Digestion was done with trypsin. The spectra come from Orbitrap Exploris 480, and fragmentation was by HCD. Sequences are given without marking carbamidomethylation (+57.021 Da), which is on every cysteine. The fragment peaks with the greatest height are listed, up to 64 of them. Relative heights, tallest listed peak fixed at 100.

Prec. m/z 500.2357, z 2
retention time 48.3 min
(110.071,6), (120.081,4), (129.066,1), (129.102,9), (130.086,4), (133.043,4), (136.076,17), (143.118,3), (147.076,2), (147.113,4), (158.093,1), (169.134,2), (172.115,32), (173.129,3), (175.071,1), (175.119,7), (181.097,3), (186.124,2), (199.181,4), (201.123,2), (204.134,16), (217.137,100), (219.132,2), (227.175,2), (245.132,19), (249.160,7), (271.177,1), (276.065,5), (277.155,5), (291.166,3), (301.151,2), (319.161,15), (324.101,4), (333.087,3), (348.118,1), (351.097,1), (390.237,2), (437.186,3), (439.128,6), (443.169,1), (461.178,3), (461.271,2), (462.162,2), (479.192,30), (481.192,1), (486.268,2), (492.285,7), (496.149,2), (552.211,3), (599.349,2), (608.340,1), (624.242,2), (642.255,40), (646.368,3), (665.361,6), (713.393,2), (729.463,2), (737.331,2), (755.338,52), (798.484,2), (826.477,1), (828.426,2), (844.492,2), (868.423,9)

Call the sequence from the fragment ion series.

Precursor record: m/z 500.2357 | charge 2+ | neutral mass 998.457 Da.

Beginning at water plus a proton (19.018), read the y ions from the C-terminus:
y1 147.113: +128.095 = K
y2 204.134: +57.021 = G
y3 319.161: +115.027 = D
y4 479.192: +160.031 = C(+57.02)
y5 642.255: +163.063 = Y
y6 755.338: +113.083 = L/I
y7 868.423: +113.085 = L/I
Taking the last y ion from MH+ leaves 131.04 = M

Result: MIIYCDGK, 998.457 Da (calculated). Note that the steps do not separate L from I.

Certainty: 0.99
Fragment matches:
y1-H2O: 129.102
y1-NH3: 130.086
immonium C(cam): 133.043
immonium Y: 136.076
y1: 147.113
y2-H2O: 186.124
int. II-CO: 199.181
y2: 204.134
a2: 217.137
int. II: 227.175
b2: 245.132
int. IY-CO: 249.160
int. CD: 276.065
int. IY: 277.155
y3-H2O: 301.151
y3: 319.161
int. YC: 324.101
int. CDG: 333.087
int. IIY: 390.237
int. IYC: 437.186
int. YCD: 439.128
y4-H2O: 461.178
y4-NH3: 462.162
y4: 479.192
int. YCDG: 496.149
int. IYCD: 552.211
y5-H2O: 624.242
y5: 642.255
y6-H2O: 737.331
y6: 755.338
y7: 868.423
Apparently also in the isolation window: RDTLINIR [z=2] - y1 175.119, b4 486.268, b5 599.349, b6 713.393, y6 729.463, b7 826.477, y7 844.492